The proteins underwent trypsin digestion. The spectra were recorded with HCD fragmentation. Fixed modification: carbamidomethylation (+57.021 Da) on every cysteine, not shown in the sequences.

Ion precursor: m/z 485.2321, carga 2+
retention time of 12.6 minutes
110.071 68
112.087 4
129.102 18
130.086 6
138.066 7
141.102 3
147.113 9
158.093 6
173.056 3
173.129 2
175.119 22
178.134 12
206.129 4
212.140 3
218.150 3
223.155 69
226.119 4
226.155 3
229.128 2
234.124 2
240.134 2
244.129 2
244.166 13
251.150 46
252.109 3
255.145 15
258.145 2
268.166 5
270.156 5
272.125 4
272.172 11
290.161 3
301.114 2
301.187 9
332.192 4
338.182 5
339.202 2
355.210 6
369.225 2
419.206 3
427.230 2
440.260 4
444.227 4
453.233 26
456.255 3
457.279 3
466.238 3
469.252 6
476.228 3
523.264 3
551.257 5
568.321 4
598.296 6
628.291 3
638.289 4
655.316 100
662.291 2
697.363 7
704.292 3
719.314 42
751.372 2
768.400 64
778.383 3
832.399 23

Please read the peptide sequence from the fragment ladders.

Precursor m/z 485.2321, charge 2+, neutral mass 968.450 Da.

The y series is read from the C-terminus and starts from water plus a proton (19.018):
y1 175.119: +156.101 = R
y2 272.172: +97.053 = P
y3 419.206: +147.034 = M(+15.99)
y5 662.291: +243.085 = a gap that could be D + Q, or E + N, or G + W
y6 719.314: +57.023 = G
y7 832.399: +113.085 = L/I
From the last y ion to the whole peptide (MH+): 137.06 = H

We read the b series from the N-terminus, starting from a proton (1.007):
b2 251.150: +250.143 = a gap that could be H + L/I
b 551.257: +300.107 = a gap that could be H + Y, or N + W
From the final b ion to the whole peptide (MH+ minus water): 400.19 = residues left unassigned

Reading, N- to C-terminus: HLG[243.085]M[Oxidation]PR (unresolved stretches are given as masses). Any L could be I.

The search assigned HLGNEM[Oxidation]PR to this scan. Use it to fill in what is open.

NE weighs 243.086, for the gap of 243.085.
Calculated mass 968.450 Da; observed 968.450 Da.

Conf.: firm, 99%
Peaks accounted for: {"655.316": "y6-CH4SO", "223.155": "a2", "110.071": "imm H", "768.400": "y7-CH4SO", "251.150": "b2", "719.314": "y6", "453.233": "parent-CH4SO++", "832.399": "y7", "175.119": "y1", "255.145": "y2-NH3", "272.172": "y2", "158.093": "y1-NH3", "355.210": "y3-CH4SO", "598.296": "y5-CH4SO", "551.257": "b5", "112.087": "imm R-NH3", "419.206": "y3", "290.161": "b3-H2O", "476.228": "parent-H2O++", "523.264": "a5", "662.291": "y5", "301.114": "internal-GNE"}